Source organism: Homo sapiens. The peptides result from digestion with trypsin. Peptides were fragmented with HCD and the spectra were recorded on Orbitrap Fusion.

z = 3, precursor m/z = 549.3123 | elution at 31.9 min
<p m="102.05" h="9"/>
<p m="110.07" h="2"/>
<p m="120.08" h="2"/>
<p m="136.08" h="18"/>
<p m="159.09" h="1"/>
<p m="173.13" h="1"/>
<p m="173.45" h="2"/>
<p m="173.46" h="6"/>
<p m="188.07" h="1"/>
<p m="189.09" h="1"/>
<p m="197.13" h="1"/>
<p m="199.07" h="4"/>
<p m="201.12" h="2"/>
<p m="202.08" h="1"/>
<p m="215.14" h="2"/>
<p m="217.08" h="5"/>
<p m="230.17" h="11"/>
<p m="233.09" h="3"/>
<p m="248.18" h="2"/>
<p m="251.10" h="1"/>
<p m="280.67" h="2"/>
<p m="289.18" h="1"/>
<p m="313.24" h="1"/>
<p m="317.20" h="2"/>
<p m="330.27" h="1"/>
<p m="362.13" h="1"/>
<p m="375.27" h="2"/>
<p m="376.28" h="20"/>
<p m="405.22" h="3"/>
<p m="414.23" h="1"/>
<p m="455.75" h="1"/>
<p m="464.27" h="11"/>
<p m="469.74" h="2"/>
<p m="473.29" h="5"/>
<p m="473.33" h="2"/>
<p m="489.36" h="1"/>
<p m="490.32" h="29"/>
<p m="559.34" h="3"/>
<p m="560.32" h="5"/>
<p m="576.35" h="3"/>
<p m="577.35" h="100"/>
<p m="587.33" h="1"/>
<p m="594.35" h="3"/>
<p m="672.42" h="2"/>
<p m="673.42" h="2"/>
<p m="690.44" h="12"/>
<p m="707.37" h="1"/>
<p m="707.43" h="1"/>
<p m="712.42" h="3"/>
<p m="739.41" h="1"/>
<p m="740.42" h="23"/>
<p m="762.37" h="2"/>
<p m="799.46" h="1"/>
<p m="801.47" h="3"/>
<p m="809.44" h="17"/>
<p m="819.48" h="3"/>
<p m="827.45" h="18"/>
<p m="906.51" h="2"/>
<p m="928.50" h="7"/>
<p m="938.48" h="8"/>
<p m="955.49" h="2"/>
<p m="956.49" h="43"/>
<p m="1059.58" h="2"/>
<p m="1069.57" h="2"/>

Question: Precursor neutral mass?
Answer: Neutral mass: 1644.915 Da; formula: (m/z − 1.00728) × 3.

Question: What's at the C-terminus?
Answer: K (lysine).

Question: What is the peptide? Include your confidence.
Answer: (tmt)-SFLYSELSNK(tmt) (prob. 0.99)

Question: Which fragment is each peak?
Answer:
ion	m/z
Imm-E	102.05
Imm-F	120.08
Imm-Y	136.08
int. LS-CO	173.13
int. SE-CO	189.09
int. SE-H2O	199.07
int. LS	201.12
int. SN	202.08
int. SE	217.08
whole tag	230.17
int. YS-H2O	233.09
int. YS	251.10
y_3-NH3 2+	280.67
y_3 2+	289.18
b_1	317.20
y_1	376.28
b_2	464.27
y_2-NH3	473.29
y_2	490.32
b_3-H2O	559.34
y_3-NH3	560.32
b_3	577.35
y_4-H2O	672.42
y_4	690.44
a_4	712.42
b_4	740.42
a_5	799.46
y_5-H2O	801.47
b_5-H2O	809.44
y_5	819.48
b_5	827.45
y_6	906.51
a_6	928.50
b_6-H2O	938.48
b_6	956.49
b_7	1069.57

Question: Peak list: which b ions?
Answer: b1, b2, b3, b4, b5, b6 and b7.

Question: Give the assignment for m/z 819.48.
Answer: m/z 819.48 is y_5: the last 5 residues (ELSNK), charge 1+.

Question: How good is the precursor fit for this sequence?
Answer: The theoretical value, m/z 549.3116, yields a relative error of +1.3 ppm.

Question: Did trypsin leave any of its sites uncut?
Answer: The peptide contains none.